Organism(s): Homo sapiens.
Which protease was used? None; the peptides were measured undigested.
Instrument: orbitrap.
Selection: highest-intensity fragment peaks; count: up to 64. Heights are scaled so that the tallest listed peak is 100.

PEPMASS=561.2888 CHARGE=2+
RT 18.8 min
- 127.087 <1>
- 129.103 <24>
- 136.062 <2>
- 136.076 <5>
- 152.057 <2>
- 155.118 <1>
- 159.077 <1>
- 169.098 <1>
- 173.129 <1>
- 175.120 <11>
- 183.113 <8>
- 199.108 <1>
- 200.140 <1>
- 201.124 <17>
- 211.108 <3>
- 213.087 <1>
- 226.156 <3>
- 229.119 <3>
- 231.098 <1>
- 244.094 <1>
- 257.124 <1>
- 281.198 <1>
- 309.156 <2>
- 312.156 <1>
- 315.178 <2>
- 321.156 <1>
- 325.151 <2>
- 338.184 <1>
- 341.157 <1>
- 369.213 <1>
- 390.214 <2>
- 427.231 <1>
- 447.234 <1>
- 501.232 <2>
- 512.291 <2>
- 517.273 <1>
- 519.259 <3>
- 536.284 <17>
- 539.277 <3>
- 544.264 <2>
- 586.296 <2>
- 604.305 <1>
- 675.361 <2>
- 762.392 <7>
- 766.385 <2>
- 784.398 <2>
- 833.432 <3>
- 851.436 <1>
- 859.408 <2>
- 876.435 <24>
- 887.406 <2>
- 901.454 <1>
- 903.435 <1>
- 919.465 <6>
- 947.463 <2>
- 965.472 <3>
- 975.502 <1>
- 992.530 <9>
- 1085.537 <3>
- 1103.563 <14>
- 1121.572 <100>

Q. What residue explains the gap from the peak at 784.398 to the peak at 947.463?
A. Measured gap 163.065 versus residue mass 163.063: a match to tyrosine (Y).

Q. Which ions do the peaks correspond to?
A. 136.076 imm Y, 175.120 y1, 201.124 a2, 211.108 b2-H2O, 229.119 b2, 321.156 y2-NH3, 325.151 b3-H2O, 338.184 y2, 390.214 y6^2+, 447.234 y7^2+, 519.259 y4-NH3, 536.284 y4, 586.296 b5, 675.361 y5-NH3, 762.392 y6-NH3, 766.385 b7-H2O, 784.398 b7, 876.435 y7-NH3, 919.465 a8, 947.463 b8, 975.502 y8-NH3, 992.530 y8, 1121.572 precursor

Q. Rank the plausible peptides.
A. {"EVNSRPTYR": "99%"}

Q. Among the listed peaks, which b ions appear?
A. b2, b5, b7 and b8.

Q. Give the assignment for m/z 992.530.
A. The peak at m/z 992.530 belongs to y8, i.e. the last 8 residues (VNSRPTYR), charge 1+.

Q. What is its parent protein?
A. Lysine-rich coiled-coil protein 1 (KRCC1, Q9NPI7), residues 49 to 57.